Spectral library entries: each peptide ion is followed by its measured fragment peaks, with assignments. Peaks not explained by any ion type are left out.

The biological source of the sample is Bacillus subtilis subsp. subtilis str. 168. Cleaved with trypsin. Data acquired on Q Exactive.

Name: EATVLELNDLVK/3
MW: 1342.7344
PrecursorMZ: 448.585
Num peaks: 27
102.055 80 a(1)
129.103 19 y(1)-H2O
130.086 29 y(1)-NH3
147.113 78 y(1)
173.092 14 a(2)
173.129 33 internal-TV-CO
183.078 25 b(2)-H2O
185.165 16 internal-VL-CO
201.087 14 b(2)
201.123 26 internal-TV
213.160 12 internal-VL
215.139 23 internal-LE-CO
229.118 15 internal-DL
230.077 34 internal-ND
243.134 26 internal-LE
246.181 64 y(2)
284.124 72 b(3)-H2O
302.134 33 b(3)
343.161 86 internal-LND
359.263 21 y(3)
383.193 100 b(4)-H2O
474.295 21 y(4)
496.275 17 b(5)-H2O
571.304 10 y(5)-NH3
588.335 85 y(5)
701.421 63 y(6)
812.446 10 y(7)-H2O
Estimated probability: 99%